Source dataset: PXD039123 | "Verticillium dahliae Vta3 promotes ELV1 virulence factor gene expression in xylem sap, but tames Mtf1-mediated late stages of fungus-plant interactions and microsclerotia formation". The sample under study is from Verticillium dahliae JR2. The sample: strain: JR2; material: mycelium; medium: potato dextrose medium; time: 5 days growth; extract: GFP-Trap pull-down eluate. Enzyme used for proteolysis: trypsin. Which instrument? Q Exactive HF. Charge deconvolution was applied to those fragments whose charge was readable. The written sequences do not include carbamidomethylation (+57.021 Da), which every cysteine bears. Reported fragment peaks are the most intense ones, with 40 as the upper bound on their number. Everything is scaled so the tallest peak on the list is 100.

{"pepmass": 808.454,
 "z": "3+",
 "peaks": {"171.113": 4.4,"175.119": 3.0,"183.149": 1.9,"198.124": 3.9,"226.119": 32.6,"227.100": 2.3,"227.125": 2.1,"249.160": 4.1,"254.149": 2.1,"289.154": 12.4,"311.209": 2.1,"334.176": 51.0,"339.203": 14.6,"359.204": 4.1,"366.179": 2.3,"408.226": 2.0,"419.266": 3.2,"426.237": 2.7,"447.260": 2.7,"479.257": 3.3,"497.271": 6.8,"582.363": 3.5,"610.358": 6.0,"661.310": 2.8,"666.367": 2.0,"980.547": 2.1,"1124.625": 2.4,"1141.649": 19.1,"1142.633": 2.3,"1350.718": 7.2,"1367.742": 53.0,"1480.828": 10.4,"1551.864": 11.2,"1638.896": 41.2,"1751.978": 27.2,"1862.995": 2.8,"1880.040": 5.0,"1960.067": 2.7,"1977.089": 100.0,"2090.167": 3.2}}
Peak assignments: y1 +R (175.119), y3 +PS (359.204), y10 (1141.649), y12 +PE (1367.742), y14 +AL (1551.864), y15 +S (1638.896), y16 +I (1751.978), y17 +Q (1880.040), y18 +P (1977.089), y19 +L (2090.167), b2 +GL (171.113), b3 +Y (334.176), b4 +L (447.260), y6-NH3 (666.367), y10-NH3 (1124.625), y12-NH3 (1350.718), y18-NH3 (1960.067), a4 (419.266), internal PQ-CO (198.124), internal PQ (226.119), internal LPQ (339.203), internal PQIS (426.237), internal PQISA (497.271), internal PQISAL (610.358)
Possible sequences:
* GLYLPQISALPEPTFLAPRPSR, probability 99%
Mods: none
Calculated monoisotopic mass: 2422.3373 Da
Bonds covered: 11 of 21
Neutral mass: 2422.340 Da
Order not shown by the fragments: G1-L2, A9-L10, P11-E12, P13-R19, P20-S21